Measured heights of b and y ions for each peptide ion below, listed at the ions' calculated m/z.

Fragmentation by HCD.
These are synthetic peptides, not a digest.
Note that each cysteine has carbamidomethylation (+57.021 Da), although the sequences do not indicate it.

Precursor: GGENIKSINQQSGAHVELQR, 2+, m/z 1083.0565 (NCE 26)
175.119 50 y1
358.136 25 b4
416.262 71 y3
471.220 79 b5
545.304 79 y4
599.315 25 b6
644.373 50 y5
686.347 29 b7
781.432 100 y6
799.431 33 b8
847.950 79 y15++
904.492 25 y16++
909.490 33 y8
961.514 25 y17++
996.522 75 y9
1124.581 21 y10
1366.682 96 y12
1566.798 71 y14

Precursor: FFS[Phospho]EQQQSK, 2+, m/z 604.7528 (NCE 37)
147.113 56 y1
234.145 100 y2
295.144 45 b2
362.203 59 y3
462.142 9 b3
490.262 63 y4
618.321 47 y5
747.363 37 y6
914.362 28 y7

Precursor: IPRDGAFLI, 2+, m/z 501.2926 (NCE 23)
132.102 26 y1
245.186 22 y2
367.245 1 b3
379.203 26 b7++
392.254 1 y3
435.745 28 b8++
444.751 8 y8++
610.331 7 b6
757.399 100 b7
791.441 2 y7
870.483 53 b8
888.494 11 y8

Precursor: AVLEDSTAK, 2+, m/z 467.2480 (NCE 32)
147.113 4 y1
171.113 34 b2
218.150 7 y2
284.197 4 b3
319.198 6 y3
382.195 2 y7++
406.230 15 y4
521.257 28 y5
650.299 38 y6
763.383 100 y7
862.452 3 y8

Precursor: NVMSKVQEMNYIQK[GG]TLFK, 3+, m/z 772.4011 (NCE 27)
147.113 14 y1
214.119 38 b2
294.181 14 y2
407.265 6 y3
508.313 13 y4
577.832 11 y8++
581.273 13 b10++
659.354 7 b6
662.805 18 b11++
700.374 8 y10++
750.451 21 y5
878.509 47 y6
916.456 11 b8
986.022 28 y15++
991.594 34 y7
1047.496 13 b9
1051.542 100 y16++
1154.657 17 y8
1161.539 12 b10
1268.700 14 y9